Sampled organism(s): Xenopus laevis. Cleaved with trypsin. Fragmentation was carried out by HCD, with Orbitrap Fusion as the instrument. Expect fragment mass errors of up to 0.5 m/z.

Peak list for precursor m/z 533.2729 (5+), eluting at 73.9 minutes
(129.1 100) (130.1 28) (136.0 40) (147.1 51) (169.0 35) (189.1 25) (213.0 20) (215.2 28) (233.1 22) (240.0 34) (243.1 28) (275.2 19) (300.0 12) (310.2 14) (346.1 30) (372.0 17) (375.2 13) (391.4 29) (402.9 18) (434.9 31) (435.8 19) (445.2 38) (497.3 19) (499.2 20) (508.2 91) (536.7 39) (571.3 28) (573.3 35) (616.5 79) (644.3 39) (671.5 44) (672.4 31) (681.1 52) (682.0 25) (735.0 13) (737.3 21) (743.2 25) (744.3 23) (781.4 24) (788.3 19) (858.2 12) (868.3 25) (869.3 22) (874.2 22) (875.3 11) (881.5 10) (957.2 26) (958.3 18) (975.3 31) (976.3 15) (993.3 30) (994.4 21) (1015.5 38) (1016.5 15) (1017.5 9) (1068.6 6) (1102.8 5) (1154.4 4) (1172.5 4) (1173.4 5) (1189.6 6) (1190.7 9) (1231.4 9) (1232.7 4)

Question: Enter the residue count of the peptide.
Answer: The peptide is 23 residues long.

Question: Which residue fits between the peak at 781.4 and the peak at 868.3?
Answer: The two peaks differ by 86.9; this matches serine (S), residue mass 87.0.

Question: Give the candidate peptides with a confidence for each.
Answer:
* EQYKPDMTPVLECIFSHAQVAKK, near certain

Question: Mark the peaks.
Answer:
129.1 y1-H2O
136.0 Imm-Y
147.1 y1
240.0 b2-H2O
275.2 b4^2+ or y2
346.1 y3
391.4 y7^2+
434.9 y8^2+
445.2 y4
497.3 b8^2+
508.2 y9^2+
573.3 y5
616.5 y11^2+
644.3 y6
681.1 y12^2+
737.3 y13^2+
743.2 b6-H2O
781.4 y7
868.3 y8
874.2 b7-H2O
975.3 b8-H2O
993.3 b8
994.4 b8 isotope
1015.5 y9
1016.5 y9 isotope
1172.5 b10-NH3
1189.6 b10

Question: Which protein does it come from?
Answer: acetyl-CoA carboxylase (LOC108715603, A0A1L8HZX3), residues 1118 to 1140.

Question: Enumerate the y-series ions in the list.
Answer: y1, y3, y4, y5, y6, y7, y8, y9, y11, y12 and y13.